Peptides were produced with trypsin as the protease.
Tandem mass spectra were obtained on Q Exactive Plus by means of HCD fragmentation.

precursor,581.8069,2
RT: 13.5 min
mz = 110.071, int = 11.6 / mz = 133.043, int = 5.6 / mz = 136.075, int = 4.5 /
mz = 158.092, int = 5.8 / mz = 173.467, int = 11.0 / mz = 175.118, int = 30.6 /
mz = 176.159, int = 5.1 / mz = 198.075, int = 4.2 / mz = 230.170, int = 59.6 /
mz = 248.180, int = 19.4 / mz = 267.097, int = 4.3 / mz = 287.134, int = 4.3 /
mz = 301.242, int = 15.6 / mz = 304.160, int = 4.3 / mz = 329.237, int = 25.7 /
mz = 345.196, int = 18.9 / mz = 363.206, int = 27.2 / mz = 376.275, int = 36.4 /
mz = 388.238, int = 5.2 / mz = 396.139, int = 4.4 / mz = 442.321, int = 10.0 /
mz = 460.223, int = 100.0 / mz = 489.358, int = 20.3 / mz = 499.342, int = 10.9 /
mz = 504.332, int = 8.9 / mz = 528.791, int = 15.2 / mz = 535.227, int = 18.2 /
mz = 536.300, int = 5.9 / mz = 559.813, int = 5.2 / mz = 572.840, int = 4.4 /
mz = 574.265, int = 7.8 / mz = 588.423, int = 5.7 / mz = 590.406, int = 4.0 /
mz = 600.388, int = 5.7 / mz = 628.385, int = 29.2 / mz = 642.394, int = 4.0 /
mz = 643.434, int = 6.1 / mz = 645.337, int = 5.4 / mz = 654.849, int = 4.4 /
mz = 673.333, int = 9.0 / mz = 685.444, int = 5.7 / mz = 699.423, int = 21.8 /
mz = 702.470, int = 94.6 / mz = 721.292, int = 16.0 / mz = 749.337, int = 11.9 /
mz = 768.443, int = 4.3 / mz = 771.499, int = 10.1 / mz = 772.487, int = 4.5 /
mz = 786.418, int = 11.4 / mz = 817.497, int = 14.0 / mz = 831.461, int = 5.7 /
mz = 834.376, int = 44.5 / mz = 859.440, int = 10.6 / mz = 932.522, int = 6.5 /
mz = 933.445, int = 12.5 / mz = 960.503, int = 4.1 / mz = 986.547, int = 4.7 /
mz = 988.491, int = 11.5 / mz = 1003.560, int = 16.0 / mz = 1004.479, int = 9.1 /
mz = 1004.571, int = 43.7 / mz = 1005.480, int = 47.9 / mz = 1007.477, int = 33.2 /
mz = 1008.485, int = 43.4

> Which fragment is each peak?
175.118: y1 +R | 304.160: y2 +E | 535.227: y4 +AC(cam) | 721.292: y6 +GE | 834.376: y7 +L | 329.237: b1 +(tmt)-V | 442.321: b2 +L | 499.342: b3 +G | 628.385: b4 +E | 699.423: b5 +A | 988.491: b7 +C(cam)E | 158.092: y1-NH3 | 287.134: y2-NH3 | 301.242: a1 | 600.388: a4 | 960.503: a7 | 133.043: Imm-C(cam) | 230.170: whole tag

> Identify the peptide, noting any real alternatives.
(tmt)-VLGEAC(cam)ER
Chance of being right: 99%

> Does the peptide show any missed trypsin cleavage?
No, none.

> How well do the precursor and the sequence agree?
Since the calculated m/z is 581.8080, the error works out to -1.9 ppm.

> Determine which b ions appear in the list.
b1, b2, b3, b4, b5 and b7.

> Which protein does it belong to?
threonine--tRNA ligase (CTHT_0048800, G0SB41, Chaetomium thermophilum), residues 150 to 157.